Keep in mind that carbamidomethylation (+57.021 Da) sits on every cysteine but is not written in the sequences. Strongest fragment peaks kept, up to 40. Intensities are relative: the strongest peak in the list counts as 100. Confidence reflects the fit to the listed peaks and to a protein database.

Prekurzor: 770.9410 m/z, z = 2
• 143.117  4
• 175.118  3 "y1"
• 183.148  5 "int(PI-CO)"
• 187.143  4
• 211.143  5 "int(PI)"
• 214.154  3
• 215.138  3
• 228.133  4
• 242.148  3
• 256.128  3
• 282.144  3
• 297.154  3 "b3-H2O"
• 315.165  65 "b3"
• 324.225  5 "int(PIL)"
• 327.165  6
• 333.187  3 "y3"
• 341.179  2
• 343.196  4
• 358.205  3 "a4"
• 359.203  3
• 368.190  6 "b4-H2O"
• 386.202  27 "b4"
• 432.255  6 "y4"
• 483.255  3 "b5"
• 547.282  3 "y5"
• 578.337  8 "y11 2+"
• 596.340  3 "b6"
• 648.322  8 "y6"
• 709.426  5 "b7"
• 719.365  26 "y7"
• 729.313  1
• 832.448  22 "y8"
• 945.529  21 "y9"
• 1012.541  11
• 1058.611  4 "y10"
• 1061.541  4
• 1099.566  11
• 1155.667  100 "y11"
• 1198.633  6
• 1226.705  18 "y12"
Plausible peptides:
- (+42.01)-SGKAPILIATDVASR - very strong
PTMs: acetylation on the N-terminus; Formula: C67H117N19O22; Error: +3.5 ppm; Explained intensity: 82%; Backbone bonds with an ion: 11 of 14; Protein: Probable ATP-dependent RNA helicase DDX17 (DDX17, Q92841); Protein positions: 466-480; Organism: Homo sapiens; Precursor neutral mass: 1539.867 Da; Residues whose order the peaks leave open: S1-K3, A13-S14

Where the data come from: organism=Homo sapiens. Sample conditions: run type: fraction series; strain: Jurkat; material: cell lysate; extract: ubiquitinated peptides (COFRADIC enrichment); method: Q Exactive. Proteins were proteolysed with trypsin. The fragmentation method was HCD.